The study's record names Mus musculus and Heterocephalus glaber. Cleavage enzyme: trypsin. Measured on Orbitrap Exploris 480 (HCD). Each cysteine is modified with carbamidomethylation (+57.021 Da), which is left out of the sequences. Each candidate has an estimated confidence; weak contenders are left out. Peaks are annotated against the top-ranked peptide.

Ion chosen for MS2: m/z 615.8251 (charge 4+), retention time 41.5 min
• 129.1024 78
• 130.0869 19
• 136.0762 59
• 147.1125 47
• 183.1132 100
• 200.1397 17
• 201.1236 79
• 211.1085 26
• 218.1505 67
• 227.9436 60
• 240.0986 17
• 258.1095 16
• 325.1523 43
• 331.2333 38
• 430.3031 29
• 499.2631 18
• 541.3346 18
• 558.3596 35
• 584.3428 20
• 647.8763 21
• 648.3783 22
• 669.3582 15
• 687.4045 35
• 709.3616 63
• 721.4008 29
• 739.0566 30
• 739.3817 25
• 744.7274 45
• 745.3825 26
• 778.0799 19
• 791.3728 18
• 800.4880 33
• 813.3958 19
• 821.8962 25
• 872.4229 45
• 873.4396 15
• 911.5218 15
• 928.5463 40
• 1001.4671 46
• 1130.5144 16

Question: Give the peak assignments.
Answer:
y1: 147.1125
y2: 218.1505
y3: 331.2333
y4: 430.3031
y5: 558.3596
y6: 687.4045
y7: 800.4880
y8: 928.5463
y12++: 721.4008
y18+++: 744.7274
y1-H2O: 129.1024
y1-NH3: 130.0869
y2-H2O: 200.1397
y5-NH3: 541.3346
y8-NH3: 911.5218
y10-NH3++: 584.3428
y11-H2O++: 647.8763
y11-NH3++: 648.3783
b2-H2O: 211.1085
b3-H2O: 325.1523
b6-H2O: 709.3616
b7-H2O: 872.4229
b8-H2O: 1001.4671
b9-H2O: 1130.5144
b13-H2O++: 821.8962
a2: 201.1236
int(EQ-H2O): 240.0986
int(EQ): 258.1095
int(NLRD): 499.2631
imm Y: 136.0762

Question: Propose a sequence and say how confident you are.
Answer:
1. EVNLRDYEEQQKQLEQVIAK, 99%

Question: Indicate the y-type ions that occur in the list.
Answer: y1, y2, y3, y4, y5, y6, y7, y8, y12 and y18.